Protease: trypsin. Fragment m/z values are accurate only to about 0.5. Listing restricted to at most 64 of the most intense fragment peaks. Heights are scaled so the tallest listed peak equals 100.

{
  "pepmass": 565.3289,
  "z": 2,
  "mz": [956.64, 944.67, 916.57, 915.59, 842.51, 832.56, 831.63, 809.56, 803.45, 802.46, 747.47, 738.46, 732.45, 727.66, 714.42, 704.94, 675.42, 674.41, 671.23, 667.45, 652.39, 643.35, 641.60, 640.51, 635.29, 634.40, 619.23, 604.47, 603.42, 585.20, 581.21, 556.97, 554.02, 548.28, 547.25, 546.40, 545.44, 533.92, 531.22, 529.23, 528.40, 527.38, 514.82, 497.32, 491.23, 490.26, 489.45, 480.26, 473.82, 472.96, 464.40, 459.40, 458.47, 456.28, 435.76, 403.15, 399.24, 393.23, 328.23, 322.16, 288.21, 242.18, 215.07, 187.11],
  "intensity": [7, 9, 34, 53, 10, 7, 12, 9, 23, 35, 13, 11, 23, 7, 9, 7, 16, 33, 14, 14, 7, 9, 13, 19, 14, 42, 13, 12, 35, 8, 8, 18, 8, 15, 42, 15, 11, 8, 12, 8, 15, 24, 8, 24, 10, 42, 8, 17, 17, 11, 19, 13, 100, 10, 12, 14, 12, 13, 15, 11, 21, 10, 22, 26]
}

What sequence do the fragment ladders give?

The neutral mass of the precursor (m/z 565.3289, 2+) is 1128.643 Da.

From the C-terminus, the y series, with water plus one proton (19.018) as its origin:
y2 288.21: +269.19 = a mass that would fit L/I + R
y3 403.15: +114.94 = D
y4 490.26: +87.11 = S
y5 603.42: +113.16 = L/I
y6 674.41: +70.99 = A
y7 802.46: +128.05 = K/Q
y8 915.59: +113.13 = L/I
End of the y ladder to MH+: 214.06 = a mass that would fit D + V, or L/I + T

b series, N-terminal end first, starting from the mass of a proton (1.007):
b2 215.07: +214.06 = a mass that would fit D + V, or L/I + T
b3 328.23: +113.16 = L/I
b4 456.28: +128.05 = K/Q
b5 527.38: +71.10 = A
b6 640.51: +113.13 = L/I
b7 727.66: +87.15 = S
b8 842.51: +114.85 = D
What is left from the last b ion to MH+ less water: 269.13 = a mass that would fit L/I + R

Partial sequence: [214.06]L(K/Q)ALSD[269.19]. Any L could be I.

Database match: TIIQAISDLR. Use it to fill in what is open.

TI weighs 214.132, for the gap of 214.06.
LR weighs 269.185, for the gap of 269.19.
Calculated mass 1128.650 Da; observed 1128.643 Da.

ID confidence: 0.99
Peak labels:
458.47: y8^2
915.59: y8
490.26: y4
802.46: y7
603.42: y5
916.57: y8 M+1
674.41: y6
187.11: a2
527.38: b5
803.45: y7 M+1
215.07: b2
288.21: y2
640.51: b6
675.42: y6 M+1
328.23: b3
403.15: y3
604.47: y5 M+1
842.51: b8
456.28: b4
491.23: y4 M+1
514.82: y9^2
727.66: b7